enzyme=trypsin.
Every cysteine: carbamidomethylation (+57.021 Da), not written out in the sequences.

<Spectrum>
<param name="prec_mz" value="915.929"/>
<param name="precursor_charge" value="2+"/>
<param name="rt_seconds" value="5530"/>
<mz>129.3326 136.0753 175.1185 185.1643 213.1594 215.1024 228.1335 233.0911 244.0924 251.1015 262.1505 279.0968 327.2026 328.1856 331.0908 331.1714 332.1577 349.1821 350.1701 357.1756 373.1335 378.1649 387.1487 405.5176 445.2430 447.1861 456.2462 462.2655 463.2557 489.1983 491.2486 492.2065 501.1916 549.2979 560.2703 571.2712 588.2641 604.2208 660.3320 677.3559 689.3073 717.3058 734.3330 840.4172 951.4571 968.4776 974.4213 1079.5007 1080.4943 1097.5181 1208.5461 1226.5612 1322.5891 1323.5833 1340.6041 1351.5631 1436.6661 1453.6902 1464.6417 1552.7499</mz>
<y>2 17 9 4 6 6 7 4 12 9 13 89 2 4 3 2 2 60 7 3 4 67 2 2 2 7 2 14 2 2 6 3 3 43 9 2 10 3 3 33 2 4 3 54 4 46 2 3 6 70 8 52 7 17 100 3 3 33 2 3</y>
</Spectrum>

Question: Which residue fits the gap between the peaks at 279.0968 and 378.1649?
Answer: The gap equals 99.0681 and corresponds to valine (V), which has a residue mass of 99.0684.

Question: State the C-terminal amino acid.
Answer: Arginine [R].

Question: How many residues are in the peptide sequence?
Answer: 15 residues in total.

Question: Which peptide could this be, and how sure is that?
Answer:
#1 YDVLNEEQYQSISSR: secure

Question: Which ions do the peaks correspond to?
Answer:
136.0753,Imm-Y
175.1185,y1
185.1643,internal VL-CO
213.1594,internal VL
215.1024,internal DV
228.1335,internal LN
244.0924,internal NE
251.1015,a2
262.1505,y2
279.0968,b2
327.2026,internal VLN
328.1856,internal DVL
331.1714,y3-H2O
332.1577,y3-NH3
349.1821,y3
350.1701,a3
357.1756,internal LNE
373.1335,internal NEE
378.1649,b3
387.1487,internal EEQ
445.2430,y4-NH3
456.2462,internal VLNE
462.2655,y4
463.2557,a4
491.2486,b4
501.1916,internal NEEQ
549.2979,y5
588.2641,b5-NH3
660.3320,y6-NH3
677.3559,y6
717.3058,b6-NH3
734.3330,b6
840.4172,y7
951.4571,y8-NH3
968.4776,y8
1079.5007,y9-H2O
1080.4943,y9-NH3
1097.5181,y9
1208.5461,y10-H2O
1226.5612,y10
1322.5891,y11-H2O
1323.5833,y11-NH3
1340.6041,y11
1436.6661,y12-NH3
1453.6902,y12
1552.7499,y13

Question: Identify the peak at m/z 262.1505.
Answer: mz=262.1505; ion=y2; description=the last 2 residues (SR), charge 1+

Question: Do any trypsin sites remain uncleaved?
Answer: Zero.